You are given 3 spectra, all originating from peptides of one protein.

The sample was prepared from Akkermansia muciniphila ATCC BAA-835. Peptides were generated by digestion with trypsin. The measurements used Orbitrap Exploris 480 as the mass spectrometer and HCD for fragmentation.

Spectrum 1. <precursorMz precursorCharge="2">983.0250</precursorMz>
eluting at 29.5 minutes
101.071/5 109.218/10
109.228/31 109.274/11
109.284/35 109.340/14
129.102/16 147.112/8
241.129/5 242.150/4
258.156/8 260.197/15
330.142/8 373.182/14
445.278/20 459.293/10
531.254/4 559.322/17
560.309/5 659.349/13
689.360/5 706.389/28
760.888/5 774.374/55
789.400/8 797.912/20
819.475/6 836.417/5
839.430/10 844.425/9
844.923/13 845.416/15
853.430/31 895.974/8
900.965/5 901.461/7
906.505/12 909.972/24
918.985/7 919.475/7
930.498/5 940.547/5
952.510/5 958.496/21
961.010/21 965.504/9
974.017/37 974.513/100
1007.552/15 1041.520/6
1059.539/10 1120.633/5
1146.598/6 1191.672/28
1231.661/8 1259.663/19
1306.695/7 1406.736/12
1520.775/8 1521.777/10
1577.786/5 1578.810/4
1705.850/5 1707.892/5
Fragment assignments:
147.112	y1
260.197	y2
445.278	y4
559.322	y5
706.389	y6
819.475	y7
906.505	y8
1007.552	y9
1120.633	y10
1191.672	y11
1306.695	y12
1707.892	y16
258.156	b2
373.182	b3
531.254	b5
659.349	b6
774.374	b7
845.416	b8
958.496	b9
1059.539	b10
1259.663	b12
1406.736	b13
1520.775	b14
760.888	b14^2
1577.786	b15
789.400	b15^2
1705.850	b16
853.430	b16^2
909.972	b17^2
129.102	y1-H2O
689.360	y6-NH3
241.129	b2-NH3
1041.520	b10-H2O
844.425	b16-H2O^2
844.923	b16-NH3^2
900.965	b17-H2O^2
901.461	b17-NH3^2
930.498	a9
1231.661	a12
974.017	parent-H2O^2
974.513	parent-NH3^2
242.150	internal QI
101.071	imm. Q
1521.777	b14+i
Interpretation: TRDASKDALTSIFNGQIK - 99%

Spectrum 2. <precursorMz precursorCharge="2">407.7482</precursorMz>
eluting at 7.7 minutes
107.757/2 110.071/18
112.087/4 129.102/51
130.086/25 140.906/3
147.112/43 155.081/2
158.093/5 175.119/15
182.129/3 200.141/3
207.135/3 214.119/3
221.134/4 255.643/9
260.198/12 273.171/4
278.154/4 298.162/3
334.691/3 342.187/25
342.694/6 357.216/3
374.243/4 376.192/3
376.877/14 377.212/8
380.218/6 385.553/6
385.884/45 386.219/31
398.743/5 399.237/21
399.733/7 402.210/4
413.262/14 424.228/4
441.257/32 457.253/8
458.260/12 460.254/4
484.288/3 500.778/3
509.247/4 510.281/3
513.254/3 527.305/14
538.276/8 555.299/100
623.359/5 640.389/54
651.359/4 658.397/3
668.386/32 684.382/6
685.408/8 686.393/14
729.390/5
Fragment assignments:
147.112	y1
260.198	y2
374.243	y3
658.397	y6
342.187	b3
441.257	b4
221.134	b4^2
555.299	b5
278.154	b5^2
668.386	b6
334.691	b6^2
129.102	y1-H2O
130.086	y1-NH3
357.216	y3-NH3
424.228	b4-NH3
538.276	b5-NH3
651.359	b6-NH3
413.262	a4
527.305	a5
640.389	a6
398.743	parent-H2O^2
399.237	parent-NH3^2
214.119	internal VN
112.087	imm. R-NH3
Interpretation: RGQVNLK - 90%

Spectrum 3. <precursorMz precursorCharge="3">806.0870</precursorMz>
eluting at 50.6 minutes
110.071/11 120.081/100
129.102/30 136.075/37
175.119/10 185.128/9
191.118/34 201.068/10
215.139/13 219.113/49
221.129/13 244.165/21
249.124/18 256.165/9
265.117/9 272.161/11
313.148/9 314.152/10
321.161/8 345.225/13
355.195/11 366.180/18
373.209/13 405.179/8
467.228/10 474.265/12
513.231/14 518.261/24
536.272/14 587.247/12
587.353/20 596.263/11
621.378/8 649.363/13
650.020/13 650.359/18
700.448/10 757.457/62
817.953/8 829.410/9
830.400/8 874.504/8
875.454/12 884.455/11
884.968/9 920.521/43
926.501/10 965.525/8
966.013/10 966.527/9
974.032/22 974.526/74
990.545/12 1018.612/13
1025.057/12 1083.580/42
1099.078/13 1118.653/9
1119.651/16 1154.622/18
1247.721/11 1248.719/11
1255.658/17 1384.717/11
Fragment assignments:
175.119	y1
345.225	y3
474.265	y4
587.353	y5
757.457	y7
920.521	y8
1083.580	y9
1154.622	y10
1255.658	y11
1384.717	y12
884.455	y16^2
272.161	b3
373.209	b4
536.272	b5
649.363	b6
875.454	y16-H2O^2
355.195	b4-H2O
518.261	b5-H2O
244.165	a3
513.231	internal PNTAE
136.075	imm. Y
Interpretation: SAITYIPNTAETAYYGLLEGLR - 99%

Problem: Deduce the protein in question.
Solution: Glutamine amidotransferase class-II (Amuc_0458, B2UNI4).

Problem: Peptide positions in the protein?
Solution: TRDASKDALTSIFNGQIK (71-88), RGQVNLK (96-102), SAITYIPNTAETAYYGLLEGLR (361-382).

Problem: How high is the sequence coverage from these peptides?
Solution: Of the 639 residues in the protein, the peptides cover 47, or 7%.